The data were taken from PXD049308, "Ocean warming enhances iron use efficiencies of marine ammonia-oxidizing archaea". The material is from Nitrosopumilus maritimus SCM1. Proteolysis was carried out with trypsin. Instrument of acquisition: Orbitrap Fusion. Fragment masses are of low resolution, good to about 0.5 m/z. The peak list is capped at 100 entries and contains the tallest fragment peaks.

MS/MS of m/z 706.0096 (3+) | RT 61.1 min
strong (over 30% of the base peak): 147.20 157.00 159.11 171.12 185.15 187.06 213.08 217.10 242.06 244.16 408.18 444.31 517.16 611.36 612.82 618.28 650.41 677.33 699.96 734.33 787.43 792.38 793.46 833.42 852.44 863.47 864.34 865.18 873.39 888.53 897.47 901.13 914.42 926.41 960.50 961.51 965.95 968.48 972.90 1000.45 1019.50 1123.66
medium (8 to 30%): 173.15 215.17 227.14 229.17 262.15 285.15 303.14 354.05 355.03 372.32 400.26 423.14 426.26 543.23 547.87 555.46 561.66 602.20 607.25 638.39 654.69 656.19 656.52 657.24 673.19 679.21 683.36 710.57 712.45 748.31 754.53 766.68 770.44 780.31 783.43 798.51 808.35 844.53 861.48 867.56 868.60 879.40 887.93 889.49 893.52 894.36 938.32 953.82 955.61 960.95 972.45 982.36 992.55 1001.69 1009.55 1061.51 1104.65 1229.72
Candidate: IQTDWQESTTYEISSTVK
Est. probability: 0.90
PTMs: none | Elemental formula: C92H142N22O35 | Theoretical neutral mass: 2115.0008 Da | Error: +2.9 ppm | Explained intensity: 10% | Bond coverage: 6 of 17 | Organism: Nitrosopumilus maritimus | Precursor neutral mass: 2115.007 Da | Stretches of unproven order: I1-Q2, T3-Q6, E7-T10, E12-I13, S14-V17
Explained peaks:
147.20  y1
159.11  Imm-W
229.17  y2-NH3
242.06  b2
673.19  y12++
677.33  b11++
699.96  parent-H2O+++
798.51  b13++
926.41  y8
938.32  y16++